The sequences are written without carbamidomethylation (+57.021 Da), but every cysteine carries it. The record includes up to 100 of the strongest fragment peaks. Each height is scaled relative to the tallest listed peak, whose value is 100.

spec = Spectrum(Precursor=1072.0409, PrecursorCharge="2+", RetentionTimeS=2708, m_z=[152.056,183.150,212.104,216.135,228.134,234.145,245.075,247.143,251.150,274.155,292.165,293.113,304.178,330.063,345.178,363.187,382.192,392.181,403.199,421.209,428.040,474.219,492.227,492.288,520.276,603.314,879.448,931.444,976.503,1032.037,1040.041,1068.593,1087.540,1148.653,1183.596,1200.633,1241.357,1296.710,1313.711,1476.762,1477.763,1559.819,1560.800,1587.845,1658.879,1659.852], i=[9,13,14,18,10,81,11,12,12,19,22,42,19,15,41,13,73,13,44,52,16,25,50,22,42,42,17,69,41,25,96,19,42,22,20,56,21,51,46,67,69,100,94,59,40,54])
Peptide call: KYEVM(+15.99)YIIRPNIDEESK
Reliability: very strong, 99%
PTMs: oxidation on M5
Theoretical neutral mass: 2142.0667 Da
Mass error: +0.3 ppm
Backbone bonds with an ion: 11 of 16
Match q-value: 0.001
Taxon: Bacillus subtilis
Precursor neutral mass: 2142.067 Da
Identified fragments: 234.145 y2 | 363.187 y3 | 492.227 y4 | 931.444 y8 | 1087.540 y9 | 1200.633 y10 | 1313.711 y11 | 1476.762 y12 | 292.165 b2 | 421.209 b3 | 520.276 b4 | 216.135 y2-H2O | 345.178 y3-H2O | 474.219 y4-H2O | 1183.596 y10-NH3 | 1559.819 y13-CH4SO | 1658.879 y14-CH4SO | 274.155 b2-H2O | 403.199 b3-H2O | 603.314 b5-CH4SO | 1148.653 b9-CH4SO | 1040.041 p-CH4SO(2+) | 212.104 int PN | 228.134 int NI | 245.075 int DE | 293.113 int YE | 392.181 int YEV | 1477.763 y12+i

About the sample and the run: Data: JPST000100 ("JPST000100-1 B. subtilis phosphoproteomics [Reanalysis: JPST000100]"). Taxon: Bacillus subtilis. The sample: extract: phosphopeptide enrichment. The protease used was trypsin. Acquired on TripleTOF 5600.